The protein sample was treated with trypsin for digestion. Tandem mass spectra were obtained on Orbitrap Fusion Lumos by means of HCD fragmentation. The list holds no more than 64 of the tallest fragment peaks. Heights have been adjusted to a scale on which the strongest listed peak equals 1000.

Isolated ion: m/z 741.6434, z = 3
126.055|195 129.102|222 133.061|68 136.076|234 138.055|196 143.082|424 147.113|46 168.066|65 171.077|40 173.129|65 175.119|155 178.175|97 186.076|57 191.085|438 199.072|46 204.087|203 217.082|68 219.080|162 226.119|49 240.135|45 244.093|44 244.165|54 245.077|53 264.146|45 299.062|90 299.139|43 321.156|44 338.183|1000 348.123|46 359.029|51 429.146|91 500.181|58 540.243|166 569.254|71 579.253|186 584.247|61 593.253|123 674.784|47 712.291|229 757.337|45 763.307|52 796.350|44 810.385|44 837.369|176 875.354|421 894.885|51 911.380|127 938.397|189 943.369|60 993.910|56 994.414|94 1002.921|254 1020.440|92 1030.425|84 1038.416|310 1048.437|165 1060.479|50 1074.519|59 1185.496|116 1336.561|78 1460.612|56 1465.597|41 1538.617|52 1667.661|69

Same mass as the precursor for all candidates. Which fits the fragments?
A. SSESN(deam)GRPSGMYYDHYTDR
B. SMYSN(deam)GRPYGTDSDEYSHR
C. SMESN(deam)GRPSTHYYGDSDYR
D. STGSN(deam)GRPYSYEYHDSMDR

(C)
Ion matches (b and y): 1 for A, 3 for B, 19 for C and 2 for D.

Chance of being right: 0.99
Interpreted peaks: y1 at 175.119, y2 at 338.183, y4 at 540.243, y6 at 712.291, y7 at 875.354, y8 at 1038.416, y12 at 1460.612, y14 2+ at 837.369, y15 2+ at 894.885, y16 2+ at 938.397, y17 2+ at 1002.921, b2 at 219.080, b3 at 348.123, b7 at 763.307, b10 at 1048.437, b11 at 1185.496, b11 2+ at 593.253, b12 2+ at 674.784, b17 2+ at 943.369, y2-NH3 at 321.156, y17-H2O 2+ at 993.910, y17-NH3 2+ at 994.414, b10-H2O at 1030.425, b11-H2O 2+ at 584.247, a2 at 191.085, a10 at 1020.440, int. ES-H2O at 199.072, int. ES at 217.082, immonium Y at 136.076